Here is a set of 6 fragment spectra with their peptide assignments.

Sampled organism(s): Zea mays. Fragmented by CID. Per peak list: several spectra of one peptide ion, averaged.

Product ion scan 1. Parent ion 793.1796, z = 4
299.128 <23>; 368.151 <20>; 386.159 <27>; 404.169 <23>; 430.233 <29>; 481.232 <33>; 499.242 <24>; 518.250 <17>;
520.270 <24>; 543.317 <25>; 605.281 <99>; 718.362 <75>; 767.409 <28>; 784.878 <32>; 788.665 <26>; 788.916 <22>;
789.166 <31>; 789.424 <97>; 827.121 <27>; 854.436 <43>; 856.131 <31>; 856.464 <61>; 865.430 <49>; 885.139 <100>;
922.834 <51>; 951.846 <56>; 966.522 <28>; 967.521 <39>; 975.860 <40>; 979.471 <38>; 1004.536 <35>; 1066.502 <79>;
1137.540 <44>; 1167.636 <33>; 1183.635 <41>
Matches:
#1 SASASLSSLPSHLNLLSSHLSLLSSHLSAPR (confidence 90%)
Chemical formula: C137H229N41O45 | Residues the ladder does not order: S1-A2, S3-A4, P10-L13, N14-L20, S21-L22, S25-H26, S28-R31
Peak labels: {"y25+++": 885.139, "y22+++": 789.424, "y24+++ iso1": 856.464, "y27+++": 951.846, "y26+++": 922.834, "y8": 854.436, "y22++": 1183.635, "y9": 967.521, "y29+++": 1004.536, "y11": 1167.636, "y24+++": 856.131, "precursor-NH3++++ iso1": 789.166, "y4": 430.233, "y7": 767.409, "y18++": 966.522, "b5-H2O": 386.159, "y23+++": 827.121, "precursor-H2O++++": 788.665, "y5": 543.317, "b6-H2O": 499.242, "b4-H2O": 299.128, "b5": 404.169, "precursor-NH3++++": 788.916}

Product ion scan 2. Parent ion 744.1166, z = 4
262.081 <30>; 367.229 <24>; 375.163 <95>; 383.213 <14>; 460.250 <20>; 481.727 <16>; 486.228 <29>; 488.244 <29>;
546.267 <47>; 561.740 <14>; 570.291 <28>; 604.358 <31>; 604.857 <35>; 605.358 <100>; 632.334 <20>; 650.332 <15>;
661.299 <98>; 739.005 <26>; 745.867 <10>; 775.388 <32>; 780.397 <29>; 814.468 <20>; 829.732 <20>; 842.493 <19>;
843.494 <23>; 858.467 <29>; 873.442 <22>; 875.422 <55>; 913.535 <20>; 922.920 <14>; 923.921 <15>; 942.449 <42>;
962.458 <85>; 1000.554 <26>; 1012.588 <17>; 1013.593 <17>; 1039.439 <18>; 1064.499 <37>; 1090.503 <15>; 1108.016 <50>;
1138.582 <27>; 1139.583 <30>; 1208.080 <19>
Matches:
#1 TC[Carbamidomethyl]IIATVSPSVHC[Carbamidomethyl]LEETLSTLDYAHR (confidence 90%)
Chemical formula: C127H205N35O43S2 | Residues the ladder does not order: T1-C2, T6-V7, P9-V11, H12-L18, T20-L21, A24-R26
Peak labels: {"y5": 661.299, "b3": 375.163, "y8": 962.458, "y7": 875.422, "y19++": 1108.016, "y4": 546.267, "y18++": 1064.499, "b2": 262.081, "b4": 488.244, "y19+++": 739.005, "a4": 460.250, "y21++": 1208.080, "y8++": 481.727, "y15++": 922.920, "y3": 383.213}

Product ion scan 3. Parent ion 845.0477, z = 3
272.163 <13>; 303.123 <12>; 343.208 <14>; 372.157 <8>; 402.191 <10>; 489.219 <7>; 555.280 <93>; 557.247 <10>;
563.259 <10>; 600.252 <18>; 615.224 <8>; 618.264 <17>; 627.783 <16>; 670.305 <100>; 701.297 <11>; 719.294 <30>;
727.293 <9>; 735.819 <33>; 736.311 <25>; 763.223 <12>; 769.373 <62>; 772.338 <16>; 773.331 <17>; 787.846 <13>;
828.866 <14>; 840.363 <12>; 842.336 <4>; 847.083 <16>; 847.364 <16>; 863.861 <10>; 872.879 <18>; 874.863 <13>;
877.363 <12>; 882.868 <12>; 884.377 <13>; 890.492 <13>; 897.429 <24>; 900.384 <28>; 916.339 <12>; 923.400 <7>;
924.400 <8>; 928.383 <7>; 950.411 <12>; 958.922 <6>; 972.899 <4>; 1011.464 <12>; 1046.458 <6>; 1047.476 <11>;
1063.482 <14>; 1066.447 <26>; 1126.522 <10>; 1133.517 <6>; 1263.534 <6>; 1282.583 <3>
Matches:
#1 SSQVSETASSVSEENNQVDPDAPR (confidence 99%)
Chemical formula: C100H161N31O46 | Residues the ladder does not order: S1-Q3, A8-S9, S10-V11, S12-E13, P20-D21, P23-R24
Peak labels: {"y6": 670.305, "y5": 555.280, "y7": 769.373, "y13++": 735.819, "b7": 719.294, "y20++": 1066.447, "y13++ iso1": 736.311, "y8": 897.429, "b6-H2O": 600.252, "b6": 618.264, "b8-NH3": 773.331, "y11++": 627.783, "b8-H2O": 772.338, "b11": 1063.482, "y15++": 828.866, "y3": 343.208, "y2": 272.163, "y9": 1011.464, "b3": 303.123, "b9": 877.363, "b7-H2O": 701.297, "b4": 402.191, "y10++": 563.259, "y16-NH3++": 863.861, "y13-NH3++": 727.293, "b5": 489.219, "b12-NH3": 1133.517, "b11-NH3": 1046.458}

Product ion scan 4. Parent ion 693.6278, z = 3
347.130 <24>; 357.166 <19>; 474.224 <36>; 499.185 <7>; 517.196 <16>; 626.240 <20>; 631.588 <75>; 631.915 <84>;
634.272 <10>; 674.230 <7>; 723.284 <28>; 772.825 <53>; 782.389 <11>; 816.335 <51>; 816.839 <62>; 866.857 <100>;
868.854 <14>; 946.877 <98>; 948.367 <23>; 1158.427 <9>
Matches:
#1 SVC[Carbamidomethyl]TSVNEC[Carbamidomethyl]TC[Carbamidomethyl]HGIPDSR (confidence 90%)
Chemical formula: C80H131N27O32S3 | Residues the ladder does not order: S1-V2, N7-I14, P15-R18
Peak labels: {"y15++": 866.857, "y16++": 946.877, "y16+++ iso1": 631.915, "y16+++": 631.588, "y14++ iso1": 816.839, "y13++": 772.825, "y14++": 816.335, "y4": 474.224, "y12++": 723.284, "b3": 347.130, "b5-H2O": 517.196, "b6": 634.272}

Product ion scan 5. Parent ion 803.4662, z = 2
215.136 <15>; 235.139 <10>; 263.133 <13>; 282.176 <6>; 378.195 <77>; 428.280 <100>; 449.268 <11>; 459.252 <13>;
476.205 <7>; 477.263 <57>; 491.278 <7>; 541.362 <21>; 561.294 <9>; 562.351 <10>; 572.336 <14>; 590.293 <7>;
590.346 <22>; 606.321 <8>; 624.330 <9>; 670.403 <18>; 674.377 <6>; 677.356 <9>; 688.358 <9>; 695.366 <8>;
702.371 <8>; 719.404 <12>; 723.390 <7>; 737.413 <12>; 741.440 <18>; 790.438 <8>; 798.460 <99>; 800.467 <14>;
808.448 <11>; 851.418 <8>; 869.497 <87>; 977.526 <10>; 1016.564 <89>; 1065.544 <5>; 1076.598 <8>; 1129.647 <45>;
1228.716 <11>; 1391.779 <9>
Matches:
#1 TIYVLFAGAEIPIAK (confidence 99%)
Chemical formula: C78H124N16O20 | Residues the ladder does not order: T1-I2, P12-K15
Peak labels: {"y4": 428.280, "y8": 798.460, "y10": 1016.564, "y9": 869.497, "b3": 378.195, "b4": 477.263, "y11": 1129.647, "b5": 590.346, "y5": 541.362, "y7": 741.440, "y6": 670.403, "b2": 215.136, "b5-H2O": 572.336, "b4-H2O": 459.252, "int(YV)": 263.133, "b6": 737.413, "b6-H2O": 719.404, "a4": 449.268, "y12": 1228.716, "b7": 808.448, "a5": 562.351, "int(YV-CO)": 235.139, "y13": 1391.779, "b7-H2O": 790.438, "int(PIA)": 282.176, "b10": 1065.544}

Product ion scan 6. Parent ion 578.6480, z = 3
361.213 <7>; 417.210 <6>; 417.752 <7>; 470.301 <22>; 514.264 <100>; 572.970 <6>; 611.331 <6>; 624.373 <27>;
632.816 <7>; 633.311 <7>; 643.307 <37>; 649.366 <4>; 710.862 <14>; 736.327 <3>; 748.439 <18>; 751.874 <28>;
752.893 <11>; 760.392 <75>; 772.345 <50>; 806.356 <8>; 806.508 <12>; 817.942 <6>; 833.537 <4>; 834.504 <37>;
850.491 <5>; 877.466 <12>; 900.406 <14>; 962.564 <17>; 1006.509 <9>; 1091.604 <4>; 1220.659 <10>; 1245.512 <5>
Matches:
#1 TIVRPGPLQEEPGGQR (confidence 99%)
Chemical formula: C74H124N24O24 | Residues the ladder does not order: T1-I2, P5-G6, G13-R16
Peak labels: {"y5": 514.264, "y14++": 760.392, "y7": 772.345, "y6": 643.307, "b8": 834.504, "y14-NH3++": 751.874, "b6": 624.373, "b4": 470.301, "b9": 962.564, "y8": 900.406, "y13++": 710.862, "a8": 806.508, "b11": 1220.659, "y12++ iso1": 633.311, "y12++": 632.816, "b7++": 361.213, "b8++": 417.752, "y4": 417.210, "precursor-NH3+++": 572.970, "b10": 1091.604}